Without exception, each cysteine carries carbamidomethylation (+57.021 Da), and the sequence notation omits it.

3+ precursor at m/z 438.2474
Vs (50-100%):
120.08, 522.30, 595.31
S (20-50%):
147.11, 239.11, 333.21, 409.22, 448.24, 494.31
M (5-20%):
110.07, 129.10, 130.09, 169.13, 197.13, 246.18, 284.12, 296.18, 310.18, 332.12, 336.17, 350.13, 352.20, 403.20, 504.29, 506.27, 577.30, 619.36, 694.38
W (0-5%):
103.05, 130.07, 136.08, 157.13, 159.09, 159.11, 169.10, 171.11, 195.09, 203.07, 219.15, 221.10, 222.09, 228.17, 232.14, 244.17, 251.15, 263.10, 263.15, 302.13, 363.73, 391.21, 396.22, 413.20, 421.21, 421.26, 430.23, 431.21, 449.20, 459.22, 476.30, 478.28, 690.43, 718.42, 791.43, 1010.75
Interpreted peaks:
m/z 147.11: y1 +K
m/z 246.18: y2 +V
m/z 333.21: y3 +S
m/z 448.24: y4 +N[+0.9840]
m/z 595.31: y5 +F
m/z 694.38: y6 +V
m/z 791.43: y7 +P
m/z 396.22: y7++
m/z 239.11: b2 +TH
m/z 352.20: b3 +L
m/z 409.22: b4 +G
m/z 522.30: b5 +L
m/z 619.36: b6 +P
m/z 310.18: b6++
m/z 718.42: b7 +V
m/z 129.10: y1-H2O
m/z 130.09: y1-NH3
m/z 228.17: y2-H2O
m/z 430.23: y4-H2O
m/z 431.21: y4-NH3
m/z 577.30: y5-H2O
m/z 221.10: b2-H2O
m/z 391.21: b4-H2O
m/z 504.29: b5-H2O
m/z 494.31: a5
m/z 690.43: a7
m/z 169.13: int(PV-CO)
m/z 171.11: int(LG)
m/z 197.13: int(PV)
m/z 203.07: int(N[+0.9840]S)
m/z 251.15: int(HL)
m/z 263.10: int(FN[+0.9840])
m/z 284.12: int(N[+0.9840]SV-H2O)
m/z 302.13: int(N[+0.9840]SV)
m/z 332.12: int(FN[+0.9840]S-H2O)
m/z 350.13: int(FN[+0.9840]S)
m/z 421.26: int(HLGL)
m/z 449.20: int(VFN[+0.9840]S)
m/z 459.22: int(PVFN[+0.9840])
m/z 110.07: imm(H)
m/z 120.08: imm(F)
Top candidate: THLGLPVFN[+0.9840]SVK 0.99
Calculated monoisotopic mass: 1311.7187 Da | Error: +1.3 ppm | Explained intensity: 86% | Cleavages seen: 10 of 11 | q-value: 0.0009 | Protein: Succinate--CoA ligase [ADP/GDP-forming] subunit alpha, mitochondrial (SUCLG1, A0A8C4IX68) | Location: 79-90 | Organism: Dicentrarchus labrax | Stretches of unproven order: T1-H2

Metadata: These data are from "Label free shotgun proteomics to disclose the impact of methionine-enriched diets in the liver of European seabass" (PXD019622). The sample under study is from Dicentrarchus labrax. Experimental condition: material: liver; time: 85 days of feeding. Cleaved with trypsin. What were the spectra measured on? Q Exactive.